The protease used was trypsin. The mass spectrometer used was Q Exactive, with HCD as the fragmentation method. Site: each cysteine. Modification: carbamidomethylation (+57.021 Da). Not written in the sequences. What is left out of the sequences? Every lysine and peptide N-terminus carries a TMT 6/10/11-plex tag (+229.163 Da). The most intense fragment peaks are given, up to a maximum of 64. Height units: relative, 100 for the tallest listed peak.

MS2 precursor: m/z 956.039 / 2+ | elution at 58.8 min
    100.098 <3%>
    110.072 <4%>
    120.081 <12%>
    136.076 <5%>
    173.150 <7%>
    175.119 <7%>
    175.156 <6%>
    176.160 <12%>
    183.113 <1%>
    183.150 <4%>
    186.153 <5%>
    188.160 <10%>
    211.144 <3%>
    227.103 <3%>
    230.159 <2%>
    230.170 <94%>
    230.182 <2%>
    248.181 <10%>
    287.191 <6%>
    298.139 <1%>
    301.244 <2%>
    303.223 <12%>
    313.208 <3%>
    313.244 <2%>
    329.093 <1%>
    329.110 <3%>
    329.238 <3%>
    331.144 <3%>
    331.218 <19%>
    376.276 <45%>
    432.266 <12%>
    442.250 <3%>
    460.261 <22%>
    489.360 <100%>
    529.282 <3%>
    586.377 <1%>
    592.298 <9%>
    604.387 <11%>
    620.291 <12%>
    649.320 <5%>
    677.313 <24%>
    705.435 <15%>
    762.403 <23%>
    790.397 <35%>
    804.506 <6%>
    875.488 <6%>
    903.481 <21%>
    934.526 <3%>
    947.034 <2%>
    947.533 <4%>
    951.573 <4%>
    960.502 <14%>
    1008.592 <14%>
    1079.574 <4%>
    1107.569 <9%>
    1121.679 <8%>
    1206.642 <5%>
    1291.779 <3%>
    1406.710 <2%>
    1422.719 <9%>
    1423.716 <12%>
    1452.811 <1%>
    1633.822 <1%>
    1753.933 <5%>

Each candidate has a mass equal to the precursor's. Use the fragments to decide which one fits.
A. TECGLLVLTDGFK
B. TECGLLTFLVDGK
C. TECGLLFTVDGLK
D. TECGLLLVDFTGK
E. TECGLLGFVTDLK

Answer: E (TECGLLGFVTDLK). Counting the matched b and y ions gives 10 for A, 10 for B, 12 for C, 10 for D and 19 for E.

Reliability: 99%
What each peak is: 120.081 [immonium F], 230.170 [intact tag], 303.223 [a1], 331.144 [internal-CGL], 331.218 [b1], 376.276 [y1], 432.266 [a2], 442.250 [b2-H2O], 460.261 [b2], 489.360 [y2], 586.377 [y3-H2O], 592.298 [a3], 604.387 [y3], 620.291 [b3], 649.320 [a4], 677.313 [b4], 705.435 [y4], 762.403 [a5], 790.397 [b5], 804.506 [y5], 875.488 [a6], 903.481 [b6], 947.034 [prec-H2O^2], 947.533 [prec-NH3^2], 951.573 [y6], 960.502 [b7], 1008.592 [y7], 1079.574 [a8], 1107.569 [b8], 1121.679 [y8], 1206.642 [b9], 1291.779 [y10], 1422.719 [b11], 1423.716 [b11 isotope]